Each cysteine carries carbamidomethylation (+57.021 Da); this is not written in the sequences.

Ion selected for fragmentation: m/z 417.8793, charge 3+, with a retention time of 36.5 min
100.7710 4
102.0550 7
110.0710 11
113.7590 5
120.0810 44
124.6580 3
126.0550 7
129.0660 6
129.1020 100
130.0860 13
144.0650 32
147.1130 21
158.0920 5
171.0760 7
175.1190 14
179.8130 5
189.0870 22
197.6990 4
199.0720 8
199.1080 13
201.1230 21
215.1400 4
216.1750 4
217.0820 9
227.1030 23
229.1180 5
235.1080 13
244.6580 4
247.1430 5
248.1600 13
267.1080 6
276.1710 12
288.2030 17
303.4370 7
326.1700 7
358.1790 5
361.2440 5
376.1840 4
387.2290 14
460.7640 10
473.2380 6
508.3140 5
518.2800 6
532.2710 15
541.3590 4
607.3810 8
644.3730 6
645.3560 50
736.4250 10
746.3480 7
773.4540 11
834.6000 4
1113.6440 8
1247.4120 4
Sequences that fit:
1. DTDFKLN(deam)ELR - 0.95
PTMs: deamidation on N7
Error: +1.4 ppm
Explained intensity: 35%
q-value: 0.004
Source protein: Serotransferrin (TF, Q29443)
Species: Bos taurus
Precursor neutral mass: 1250.616 Da
Order not shown by the fragments: D1-T2, N7-E8
Fragment assignments: Imm-E at 102.0550, Imm-F at 120.0810, y_1-NH3 at 158.0920, y_1 at 175.1190, a_2 at 189.0870, b_2-H2O at 199.0720, b_2 at 217.0820, y_2 at 288.2030, y_6 2+ at 387.2290, y_7 2+ at 460.7640, y_8 2+ at 518.2800, y_4 at 532.2710, y_5 at 645.3560, y_6 at 773.4540

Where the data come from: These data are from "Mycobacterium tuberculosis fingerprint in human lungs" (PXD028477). The study covers Homo sapiens and Mycobacterium tuberculosis H37Rv. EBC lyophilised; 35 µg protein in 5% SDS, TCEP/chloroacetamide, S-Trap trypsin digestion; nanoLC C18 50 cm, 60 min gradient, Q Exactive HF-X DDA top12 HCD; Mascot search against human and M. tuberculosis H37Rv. Digestion enzyme: trypsin. Acquired on Q Exactive HF-X.